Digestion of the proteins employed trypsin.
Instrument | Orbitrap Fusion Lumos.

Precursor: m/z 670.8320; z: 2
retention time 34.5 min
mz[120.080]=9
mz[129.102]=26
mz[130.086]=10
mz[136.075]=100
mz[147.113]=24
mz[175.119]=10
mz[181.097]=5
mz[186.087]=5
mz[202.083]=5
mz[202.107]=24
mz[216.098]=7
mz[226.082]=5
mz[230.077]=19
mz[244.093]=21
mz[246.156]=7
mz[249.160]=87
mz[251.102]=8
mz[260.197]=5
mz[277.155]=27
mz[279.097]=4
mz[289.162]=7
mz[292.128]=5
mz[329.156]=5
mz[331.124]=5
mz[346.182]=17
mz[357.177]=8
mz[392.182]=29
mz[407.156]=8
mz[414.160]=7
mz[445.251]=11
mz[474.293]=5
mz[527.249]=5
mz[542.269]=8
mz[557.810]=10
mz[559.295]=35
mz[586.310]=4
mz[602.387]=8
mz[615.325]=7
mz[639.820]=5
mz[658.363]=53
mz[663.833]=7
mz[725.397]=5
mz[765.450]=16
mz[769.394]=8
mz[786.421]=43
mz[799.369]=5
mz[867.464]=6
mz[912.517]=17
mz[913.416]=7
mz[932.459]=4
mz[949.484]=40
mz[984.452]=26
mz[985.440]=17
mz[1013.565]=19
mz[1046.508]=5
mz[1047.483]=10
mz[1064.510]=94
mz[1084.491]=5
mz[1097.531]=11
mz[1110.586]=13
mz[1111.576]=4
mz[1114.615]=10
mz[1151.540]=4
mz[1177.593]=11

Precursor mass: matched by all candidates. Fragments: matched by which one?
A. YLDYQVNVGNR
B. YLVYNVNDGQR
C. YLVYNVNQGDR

The answer is A, YLDYQVNVGNR. Matched fragment ions of the b and y series: 12 for A, 4 for B and 4 for C.

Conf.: 99%
Peak identities: 136.075 [immonium Y], 1064.510 [y9], 249.160 [a2], 658.363 [y6], 786.421 [y7], 949.484 [y8], 559.295 [y5], 392.182 [b3], 277.155 [b2], 346.182 [y3], 1177.593 [y10], 445.251 [y4], 175.119 [y1], 1047.483 [y9-17], 407.156 [internal DYQ], 542.269 [y5-17], 769.394 [y7-17], 251.102 [internal DY-28], 289.162 [y2], 329.156 [y3-17], 292.128 [internal YQ], 1046.508 [y9-18], 279.097 [internal DY], 932.459 [y8-17]
Another precursor seems to contribute: NEIANFQYDAR (2+, m/z 670.81): 244.093 [b2], 246.156 [y2], 357.177 [b3], 799.369 [y6], 913.416 [y7], 984.452 [y8], 1097.531 [y9]